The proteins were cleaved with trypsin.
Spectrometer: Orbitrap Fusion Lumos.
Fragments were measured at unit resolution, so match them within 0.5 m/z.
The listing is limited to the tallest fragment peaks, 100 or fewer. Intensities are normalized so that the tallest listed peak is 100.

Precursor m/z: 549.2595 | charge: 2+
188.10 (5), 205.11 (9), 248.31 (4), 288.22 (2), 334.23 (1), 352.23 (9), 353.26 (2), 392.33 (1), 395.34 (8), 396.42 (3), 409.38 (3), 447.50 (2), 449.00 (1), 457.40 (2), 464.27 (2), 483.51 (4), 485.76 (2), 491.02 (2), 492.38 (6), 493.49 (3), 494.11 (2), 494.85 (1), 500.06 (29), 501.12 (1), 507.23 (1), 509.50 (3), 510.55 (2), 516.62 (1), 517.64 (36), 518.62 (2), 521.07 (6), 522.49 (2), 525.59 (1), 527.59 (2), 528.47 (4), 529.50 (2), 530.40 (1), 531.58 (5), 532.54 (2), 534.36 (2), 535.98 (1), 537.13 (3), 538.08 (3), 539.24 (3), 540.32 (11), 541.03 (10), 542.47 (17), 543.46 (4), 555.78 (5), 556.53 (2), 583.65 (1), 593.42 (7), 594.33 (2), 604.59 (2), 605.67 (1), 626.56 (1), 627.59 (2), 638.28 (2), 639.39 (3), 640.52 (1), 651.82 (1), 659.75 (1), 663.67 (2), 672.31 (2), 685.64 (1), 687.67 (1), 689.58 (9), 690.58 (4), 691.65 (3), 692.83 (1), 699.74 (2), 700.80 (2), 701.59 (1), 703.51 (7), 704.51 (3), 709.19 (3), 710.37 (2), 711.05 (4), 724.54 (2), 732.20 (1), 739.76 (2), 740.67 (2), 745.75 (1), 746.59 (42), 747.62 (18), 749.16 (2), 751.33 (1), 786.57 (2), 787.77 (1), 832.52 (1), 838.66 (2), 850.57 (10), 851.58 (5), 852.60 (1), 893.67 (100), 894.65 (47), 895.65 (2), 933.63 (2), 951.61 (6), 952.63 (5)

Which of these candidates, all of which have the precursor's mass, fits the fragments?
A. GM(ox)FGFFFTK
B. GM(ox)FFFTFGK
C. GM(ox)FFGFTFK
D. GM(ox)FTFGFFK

Answer: A

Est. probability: 99%
Fragment ions: {"b2+": 205.11, "y2+": 248.31, "b3+": 352.23, "b3+ 13C": 353.26, "y3+": 395.34, "y3+ 13C": 396.42, "b4+": 409.38, "p-H2O++": 540.32, "y4+": 542.47, "y4+ 13C": 543.46, "y5+": 689.58, "y5+ 13C": 690.58, "b6+": 703.51, "b6+ 13C": 704.51, "y6+": 746.59, "y6+ 13C": 747.62, "b7+": 850.57, "b7+ 13C": 851.58, "y7+": 893.67, "y7+ 13C": 894.65, "b8+": 951.61}